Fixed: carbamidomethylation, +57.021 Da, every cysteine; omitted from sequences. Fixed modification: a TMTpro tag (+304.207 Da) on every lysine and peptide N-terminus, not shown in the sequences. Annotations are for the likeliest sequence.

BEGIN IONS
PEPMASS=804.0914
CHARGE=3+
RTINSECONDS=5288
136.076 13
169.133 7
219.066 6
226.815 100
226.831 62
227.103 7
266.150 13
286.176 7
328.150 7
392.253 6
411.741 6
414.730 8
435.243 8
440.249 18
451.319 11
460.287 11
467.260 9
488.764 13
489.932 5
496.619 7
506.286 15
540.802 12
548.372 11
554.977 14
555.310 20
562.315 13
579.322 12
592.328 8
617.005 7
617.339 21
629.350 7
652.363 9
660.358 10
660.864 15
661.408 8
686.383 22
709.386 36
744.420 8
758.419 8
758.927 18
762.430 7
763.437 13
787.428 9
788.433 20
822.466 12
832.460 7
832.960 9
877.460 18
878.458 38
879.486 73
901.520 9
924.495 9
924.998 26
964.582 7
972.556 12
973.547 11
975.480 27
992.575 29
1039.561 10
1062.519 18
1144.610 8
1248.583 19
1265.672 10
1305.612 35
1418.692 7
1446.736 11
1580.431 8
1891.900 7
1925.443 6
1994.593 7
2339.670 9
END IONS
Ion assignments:
| m/z | ion |
|---|---|
| 975.480 | y8 |
| 1062.519 | y9 +S |
| 1248.583 | y11 +GE |
| 1305.612 | y12 +G |
| 1418.692 | y13 +I |
| 562.315 | b2 +EQ |
| 709.386 | b3 +F |
| 822.466 | b4 +L |
| 879.486 | b5 +G |
| 992.575 | b6 +L |
| 964.582 | a6 |
Top hit: EQFLGLIGGESPAW(kyn)EEALR 0.80; or none of these 0.20

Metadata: The protein sample was treated with trypsin for digestion. Tandem mass spectra were obtained on Orbitrap Fusion Lumos.